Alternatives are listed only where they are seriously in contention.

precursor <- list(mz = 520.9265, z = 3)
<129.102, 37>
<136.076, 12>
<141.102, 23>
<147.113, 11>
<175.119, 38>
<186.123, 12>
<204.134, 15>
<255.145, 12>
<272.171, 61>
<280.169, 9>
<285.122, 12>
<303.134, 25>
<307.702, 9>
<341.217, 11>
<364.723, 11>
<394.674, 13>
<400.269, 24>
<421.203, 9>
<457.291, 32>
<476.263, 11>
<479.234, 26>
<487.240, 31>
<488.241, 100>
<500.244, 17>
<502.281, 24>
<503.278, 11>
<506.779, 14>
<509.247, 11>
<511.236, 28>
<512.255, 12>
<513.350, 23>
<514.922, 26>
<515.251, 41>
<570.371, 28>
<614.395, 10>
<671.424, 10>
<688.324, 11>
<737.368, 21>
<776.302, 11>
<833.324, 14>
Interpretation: (cam)-KDSQDSDNTIKPR (55%); alternatively K(cam)DSQDSDNTIKPR (25%)
The doubt is over which residue is modified.
Measured neutral mass: 1559.758 Da
Annotation (top candidate): 175.119 y1; 186.123 b1; 255.145 y2-NH3; 272.171 y2; 307.702 y5++; 364.723 y6++; 400.269 y3; 513.350 y4; 514.922 precursor-H2O+++; 515.251 precursor-NH3+++; 614.395 y5; 688.324 y12++; 833.324 b7

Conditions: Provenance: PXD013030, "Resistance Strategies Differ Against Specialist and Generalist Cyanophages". The sample: organism: Synechococcus; treatment: uninfected. Digestion protease: trypsin. Precursors were fragmented using HCD; instrument: Q Exactive.